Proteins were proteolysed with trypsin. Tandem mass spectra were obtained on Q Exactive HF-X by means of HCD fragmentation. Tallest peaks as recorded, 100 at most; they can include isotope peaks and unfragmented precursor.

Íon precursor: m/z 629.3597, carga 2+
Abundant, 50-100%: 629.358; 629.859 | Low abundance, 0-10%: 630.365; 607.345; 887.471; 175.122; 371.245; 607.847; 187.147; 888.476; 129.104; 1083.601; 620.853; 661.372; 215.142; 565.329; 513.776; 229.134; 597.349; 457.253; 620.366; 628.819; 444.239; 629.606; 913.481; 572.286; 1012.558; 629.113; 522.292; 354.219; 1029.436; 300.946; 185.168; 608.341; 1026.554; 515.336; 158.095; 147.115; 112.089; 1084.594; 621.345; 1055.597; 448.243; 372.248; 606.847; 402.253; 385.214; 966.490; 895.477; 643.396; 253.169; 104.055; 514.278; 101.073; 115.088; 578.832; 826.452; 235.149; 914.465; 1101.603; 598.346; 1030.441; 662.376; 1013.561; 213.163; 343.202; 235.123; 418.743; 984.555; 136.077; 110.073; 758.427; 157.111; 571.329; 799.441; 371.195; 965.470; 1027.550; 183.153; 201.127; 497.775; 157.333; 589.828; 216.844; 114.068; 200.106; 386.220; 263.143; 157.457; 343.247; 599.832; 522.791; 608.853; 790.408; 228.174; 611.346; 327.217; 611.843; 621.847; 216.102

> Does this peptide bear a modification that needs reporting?
The answer is no.

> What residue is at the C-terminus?
R = arginine.

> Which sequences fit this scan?
TLRPEGTASVAR
Certainty: very high, 99%

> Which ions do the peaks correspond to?
| m/z | ion |
|---|---|
| 112.089 | immonium R-NH3 |
| 157.111 | y1-H2O |
| 158.095 | y1-NH3 |
| 175.122 | y1 |
| 187.147 | a2 |
| 215.142 | b2 |
| 229.134 | y2-NH3 |
| 327.217 | y3-H2O |
| 343.247 | a3 |
| 354.219 | b3-NH3 |
| 371.245 | b3 |
| 372.248 | b3 M+1 |
| 444.239 | y9²⁺ |
| 448.243 | b9-H2O²⁺ |
| 497.775 | b10-H2O²⁺ |
| 513.776 | y10-NH3²⁺ |
| 514.278 | y10-NH3²⁺ M+1 |
| 522.292 | y10²⁺ |
| 522.791 | y10²⁺ M+1 |
| 578.832 | y11²⁺ |
| 597.349 | b5 |
| 629.358 | p²⁺ |
| 629.859 | p²⁺ M+1 |
| 630.365 | p²⁺ M+2 |
| 661.372 | y7 |
| 662.376 | y7 M+1 |
| 826.452 | b8 |
| 887.471 | y9 |
| 888.476 | y9 M+1 |
| 895.477 | b9-H2O |
| 913.481 | b9 |
| 984.555 | a10 |
| 1012.558 | b10 |
| 1013.561 | b10 M+1 |
| 1026.554 | y10-NH3 |
| 1027.550 | y10-NH3 M+1 |
| 1055.597 | a11 |
| 1083.601 | b11 |

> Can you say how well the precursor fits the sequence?
+16.8 ppm, based on a calculated m/z of 629.3491.

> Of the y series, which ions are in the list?
y1, y7, y9, y10 and y11.

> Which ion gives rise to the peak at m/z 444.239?
The ion y9²⁺ accounts for m/z 444.239: the last 9 residues (PEGTASVAR), charge 2+.

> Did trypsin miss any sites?
None were missed.